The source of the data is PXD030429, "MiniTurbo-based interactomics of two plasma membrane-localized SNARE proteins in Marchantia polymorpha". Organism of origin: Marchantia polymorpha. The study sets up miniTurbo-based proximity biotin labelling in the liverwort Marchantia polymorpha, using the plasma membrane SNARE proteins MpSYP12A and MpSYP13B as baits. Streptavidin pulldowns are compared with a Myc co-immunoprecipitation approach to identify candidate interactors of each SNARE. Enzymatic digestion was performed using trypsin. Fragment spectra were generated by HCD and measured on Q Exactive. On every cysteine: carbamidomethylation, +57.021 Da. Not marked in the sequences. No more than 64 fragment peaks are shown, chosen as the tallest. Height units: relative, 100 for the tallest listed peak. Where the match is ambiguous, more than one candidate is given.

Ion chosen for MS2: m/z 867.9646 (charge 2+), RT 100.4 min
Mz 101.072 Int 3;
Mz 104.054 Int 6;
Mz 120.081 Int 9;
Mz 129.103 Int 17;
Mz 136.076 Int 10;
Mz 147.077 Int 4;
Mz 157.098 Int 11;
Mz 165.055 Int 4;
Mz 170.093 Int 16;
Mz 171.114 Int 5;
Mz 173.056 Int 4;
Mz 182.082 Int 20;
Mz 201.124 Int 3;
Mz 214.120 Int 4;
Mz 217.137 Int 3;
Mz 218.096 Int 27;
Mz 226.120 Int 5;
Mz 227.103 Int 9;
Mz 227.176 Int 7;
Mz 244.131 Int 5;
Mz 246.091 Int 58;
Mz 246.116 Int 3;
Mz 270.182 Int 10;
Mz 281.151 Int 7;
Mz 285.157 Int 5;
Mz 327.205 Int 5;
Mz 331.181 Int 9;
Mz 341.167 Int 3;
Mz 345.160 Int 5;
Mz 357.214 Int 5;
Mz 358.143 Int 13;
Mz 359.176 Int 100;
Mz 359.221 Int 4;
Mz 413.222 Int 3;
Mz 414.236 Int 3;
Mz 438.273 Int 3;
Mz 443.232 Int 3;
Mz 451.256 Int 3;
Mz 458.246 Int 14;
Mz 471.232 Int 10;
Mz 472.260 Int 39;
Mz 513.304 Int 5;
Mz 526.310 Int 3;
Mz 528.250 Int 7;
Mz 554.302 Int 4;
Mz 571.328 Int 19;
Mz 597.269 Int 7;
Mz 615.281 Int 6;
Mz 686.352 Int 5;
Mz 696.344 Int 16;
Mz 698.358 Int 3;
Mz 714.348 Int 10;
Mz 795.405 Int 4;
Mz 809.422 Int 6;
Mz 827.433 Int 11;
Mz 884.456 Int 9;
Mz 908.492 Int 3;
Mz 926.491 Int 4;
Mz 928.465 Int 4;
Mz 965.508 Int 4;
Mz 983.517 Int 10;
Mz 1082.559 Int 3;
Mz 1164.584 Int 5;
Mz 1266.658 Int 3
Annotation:
y1: 182.082
y2: 281.151
y4: 451.256
b2: 246.091
b3: 359.176
b4: 472.260
b5: 571.328
b8: 928.465
b3-H2O: 341.167
b5-NH3: 554.302
b12-H2O: 1266.658
a2: 218.096
a3: 331.181
int GV-CO: 129.103
int GV: 157.098
int IG: 171.114
int GSV-H2O: 226.120
int PE: 227.103
int II: 227.176
int GSV: 244.131
int VIG: 270.182
int IGSV: 357.214
int PEM: 358.143
int PEMI: 471.232
int PEMIG: 528.250
int PEMIGS: 615.281
imm. M: 104.054
imm. Y: 136.076
Plausible peptides:
  NMIIVPEMIGSVIGVY (99%)
Chemical formula: C79H131N17O22S2
Measured neutral mass: 1733.915 Da
Cleavage: one end was not made by the enzyme
Order not fixed by the main ion series: N1-M2, P6-M8, I9-V12, I13-G14